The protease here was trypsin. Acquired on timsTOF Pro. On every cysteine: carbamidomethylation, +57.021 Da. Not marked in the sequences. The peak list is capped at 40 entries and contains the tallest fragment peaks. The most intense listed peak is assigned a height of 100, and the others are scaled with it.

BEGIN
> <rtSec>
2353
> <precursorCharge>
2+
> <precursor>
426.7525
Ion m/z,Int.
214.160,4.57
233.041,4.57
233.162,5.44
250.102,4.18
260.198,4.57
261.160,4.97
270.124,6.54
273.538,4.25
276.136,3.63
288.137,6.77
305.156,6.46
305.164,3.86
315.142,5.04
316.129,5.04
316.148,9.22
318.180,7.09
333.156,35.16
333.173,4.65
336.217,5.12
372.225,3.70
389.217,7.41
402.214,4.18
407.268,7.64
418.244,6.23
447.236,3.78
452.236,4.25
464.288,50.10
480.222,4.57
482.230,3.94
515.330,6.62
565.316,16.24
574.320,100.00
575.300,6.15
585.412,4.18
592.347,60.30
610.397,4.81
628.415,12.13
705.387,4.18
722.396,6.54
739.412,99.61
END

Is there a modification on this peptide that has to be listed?
Negative.

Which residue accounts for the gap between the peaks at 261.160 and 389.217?
Subtraction gives 128.057, which matches the residue mass of glutamine (Q) (128.059).

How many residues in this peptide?
The peptide has 7 residues.

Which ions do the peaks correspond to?
260.20: y2 +LK
407.27: y3 +F
464.29: y4 +G
592.35: y5 +Q
739.41: y6 +F
261.16: b2 +LF
389.22: b3 +Q
722.40: y6-NH3
575.30: b5-H2O
233.16: a2
418.24: parent-NH3^2
276.14: int(FQ)
318.18: int(GFL)
333.16: int(FQG)
480.22: int(FQGF)

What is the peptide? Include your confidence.
LFQGFLK
Est. probability: 0.98

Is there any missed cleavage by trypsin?
None.

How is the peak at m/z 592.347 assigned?
That peak, m/z 592.347, is y5: the last 5 residues (QGFLK), charge 1+.

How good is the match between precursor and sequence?
Theoretical m/z = 426.7525, thus error = -0.1 ppm.